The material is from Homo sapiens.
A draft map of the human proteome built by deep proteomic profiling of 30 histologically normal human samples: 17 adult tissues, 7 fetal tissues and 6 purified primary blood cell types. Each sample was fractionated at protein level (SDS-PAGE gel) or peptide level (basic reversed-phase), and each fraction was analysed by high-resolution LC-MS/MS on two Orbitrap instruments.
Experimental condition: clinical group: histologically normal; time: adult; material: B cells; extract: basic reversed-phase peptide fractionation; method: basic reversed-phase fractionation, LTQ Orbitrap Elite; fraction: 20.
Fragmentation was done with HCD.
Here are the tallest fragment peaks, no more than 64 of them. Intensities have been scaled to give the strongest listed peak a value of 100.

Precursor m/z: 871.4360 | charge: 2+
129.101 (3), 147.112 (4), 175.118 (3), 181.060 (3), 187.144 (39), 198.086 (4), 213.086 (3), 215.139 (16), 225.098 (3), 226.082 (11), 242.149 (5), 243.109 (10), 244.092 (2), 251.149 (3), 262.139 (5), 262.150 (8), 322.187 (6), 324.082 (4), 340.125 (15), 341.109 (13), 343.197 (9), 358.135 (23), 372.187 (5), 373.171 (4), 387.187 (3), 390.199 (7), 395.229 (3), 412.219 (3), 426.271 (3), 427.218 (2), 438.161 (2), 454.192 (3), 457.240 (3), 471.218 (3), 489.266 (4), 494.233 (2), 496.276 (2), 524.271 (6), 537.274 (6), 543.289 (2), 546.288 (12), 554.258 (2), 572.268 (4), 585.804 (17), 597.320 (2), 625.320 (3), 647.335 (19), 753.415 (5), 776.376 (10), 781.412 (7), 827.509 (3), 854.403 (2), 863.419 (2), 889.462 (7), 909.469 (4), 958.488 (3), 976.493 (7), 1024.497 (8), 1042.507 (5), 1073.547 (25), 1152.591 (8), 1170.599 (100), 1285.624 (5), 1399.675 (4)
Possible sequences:
  TLQNDPPSLETGVQDK: 99%
Modifications: none; Calculated mass: 1740.8530 Da; Error: +2.5 ppm; Matched intensity: 76%; Order taken from the database: T1-L2
Annotation:
ion	m/z
y1-H2O	129.101
y1	147.112
a2	187.144
internal-DP	213.086
b2	215.139
internal-LQ	242.149
internal-QN	243.109
internal-QD	244.092
y2	262.139
b3	343.197
internal-QND	358.135
y3-H2O	372.187
y3-NH3	373.171
internal-ETGV	387.187
y3	390.199
internal-PPSL	395.229
internal-PSLE	427.218
b4	457.240
internal-LQND	471.218
y4	489.266
internal-PPSLE	524.271
y10^2	537.274
y5	546.288
b5-H2O	554.258
b5	572.268
y11^2	585.804
internal-PPSLET	625.320
y6	647.335
y7	776.376
y8	889.462
y9-H2O	958.488
y9	976.493
y10	1073.547
y11-H2O	1152.591
y11	1170.599
y12	1285.624
y13	1399.675